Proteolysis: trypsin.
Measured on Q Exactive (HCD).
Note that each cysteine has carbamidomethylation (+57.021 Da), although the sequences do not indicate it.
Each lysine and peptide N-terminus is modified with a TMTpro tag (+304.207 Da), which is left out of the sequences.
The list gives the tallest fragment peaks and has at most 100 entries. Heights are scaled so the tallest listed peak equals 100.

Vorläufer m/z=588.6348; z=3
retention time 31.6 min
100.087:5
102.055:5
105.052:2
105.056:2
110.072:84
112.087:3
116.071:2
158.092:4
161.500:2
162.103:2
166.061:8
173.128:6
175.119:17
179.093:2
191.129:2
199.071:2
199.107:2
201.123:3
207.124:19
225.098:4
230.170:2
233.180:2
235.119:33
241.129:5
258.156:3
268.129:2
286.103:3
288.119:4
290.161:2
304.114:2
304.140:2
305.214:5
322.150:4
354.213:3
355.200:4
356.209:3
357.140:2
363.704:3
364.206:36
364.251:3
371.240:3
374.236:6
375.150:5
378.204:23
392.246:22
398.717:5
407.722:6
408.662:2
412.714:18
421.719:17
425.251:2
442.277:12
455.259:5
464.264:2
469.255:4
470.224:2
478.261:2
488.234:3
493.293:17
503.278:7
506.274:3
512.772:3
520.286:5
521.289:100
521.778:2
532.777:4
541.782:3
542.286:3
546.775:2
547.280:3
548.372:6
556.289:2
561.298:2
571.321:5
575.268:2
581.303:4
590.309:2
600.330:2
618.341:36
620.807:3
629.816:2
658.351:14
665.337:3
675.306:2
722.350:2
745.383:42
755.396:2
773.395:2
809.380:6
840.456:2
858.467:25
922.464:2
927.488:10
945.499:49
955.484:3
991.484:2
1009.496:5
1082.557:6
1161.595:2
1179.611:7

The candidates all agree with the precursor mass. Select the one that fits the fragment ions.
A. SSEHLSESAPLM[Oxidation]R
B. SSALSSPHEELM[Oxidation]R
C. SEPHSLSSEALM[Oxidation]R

C

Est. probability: 99%
Assigned peaks:
102.055 immonium E
110.072 immonium H
112.087 immonium R-NH3
158.092 y1-NH3
173.128 internal SL-CO
175.119 y1
201.123 internal SL
207.124 internal PH-CO
225.098 internal HS
235.119 internal PH
258.156 y2-CH4SO
286.103 internal SSE-H2O
288.119 internal SEA
304.114 internal SSE
305.214 whole tag
322.150 y2
364.251 a1
371.240 y3-CH4SO
375.150 internal SSEA
378.204 b4++
392.246 b1
412.714 b5-H2O++
421.719 b5++
442.277 y4-CH4SO
469.255 b6-H2O++
478.261 b6++
493.293 a2
503.278 b2-H2O
506.274 y4
512.772 b7-H2O++
521.289 b2
521.778 b7++
556.289 b8-H2O++
571.321 y5-CH4SO
600.330 b3-H2O
618.341 b3
620.807 b9-H2O++
629.816 b9++
658.351 y6-CH4SO
665.337 b10++
722.350 y6
745.383 y7-CH4SO
755.396 b4
809.380 y7
858.467 y8-CH4SO
922.464 y8
945.499 y9-CH4SO
991.484 y9-H2O
1009.496 y9
1082.557 y10-CH4SO
1179.611 y11-CH4SO